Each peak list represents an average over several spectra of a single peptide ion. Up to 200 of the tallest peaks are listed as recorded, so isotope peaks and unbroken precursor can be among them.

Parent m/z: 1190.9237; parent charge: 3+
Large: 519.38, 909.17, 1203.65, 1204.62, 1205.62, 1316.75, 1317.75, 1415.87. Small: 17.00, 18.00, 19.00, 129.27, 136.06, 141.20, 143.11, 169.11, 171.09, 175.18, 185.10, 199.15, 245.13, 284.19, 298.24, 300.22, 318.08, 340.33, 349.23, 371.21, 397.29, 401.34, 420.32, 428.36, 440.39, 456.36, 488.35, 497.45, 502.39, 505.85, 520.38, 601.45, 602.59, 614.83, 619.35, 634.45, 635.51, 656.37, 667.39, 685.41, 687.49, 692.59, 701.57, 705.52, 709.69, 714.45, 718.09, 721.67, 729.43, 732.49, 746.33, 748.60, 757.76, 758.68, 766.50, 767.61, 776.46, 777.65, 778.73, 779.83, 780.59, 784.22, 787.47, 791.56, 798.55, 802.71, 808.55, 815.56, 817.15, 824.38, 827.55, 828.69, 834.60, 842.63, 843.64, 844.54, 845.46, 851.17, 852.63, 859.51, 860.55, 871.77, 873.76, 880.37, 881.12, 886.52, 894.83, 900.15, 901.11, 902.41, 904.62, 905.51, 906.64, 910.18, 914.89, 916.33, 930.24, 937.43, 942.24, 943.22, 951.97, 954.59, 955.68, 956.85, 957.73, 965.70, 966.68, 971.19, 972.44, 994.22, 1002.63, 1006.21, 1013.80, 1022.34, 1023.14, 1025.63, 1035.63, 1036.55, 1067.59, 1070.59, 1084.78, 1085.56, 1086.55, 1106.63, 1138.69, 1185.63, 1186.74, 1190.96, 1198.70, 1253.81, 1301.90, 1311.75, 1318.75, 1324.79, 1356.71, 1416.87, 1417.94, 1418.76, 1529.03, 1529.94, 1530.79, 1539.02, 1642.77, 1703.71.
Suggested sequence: AVDDSMINEYAGHNDAILLIVIPAMQAADVASSR
Posterior probability: 99%
Modified residues: none
Elemental formula: C153H248N42O52S2
Calculated mass: 3569.7494 Da
Matched intensity: 47%
Bonds covered: 20 of 33
Peak labels: 136.06 is imm(Y) | 171.09 is b2 | 349.23 is y3 | 420.32 is y4 | 488.35 is b5 | 519.38 is y5 | 520.38 is y5+i | 602.59 is y12^2 | 619.35 is b6 | 634.45 is y6 | 705.52 is y7 | 732.49 is b7 | 776.46 is y8 | 852.63 is b16^2 | 886.52 is y9-H2O | 904.62 is y9 | 905.51 is y9+i | 909.17 is b17^2 | 965.70 is b18^2 | 1022.34 is b19^2 | 1035.63 is y10 | 1106.63 is y11 | 1203.65 is y12 | 1204.62 is y12+i | 1316.75 is y13 | 1317.75 is y13+i | 1415.87 is y14 | 1416.87 is y14+i | 1703.71 is b16

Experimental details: Sample source (organism): Zea mays. Acquired with HCD fragmentation. Low-resolution MS/MS; allow 0.5 m/z on fragment masses.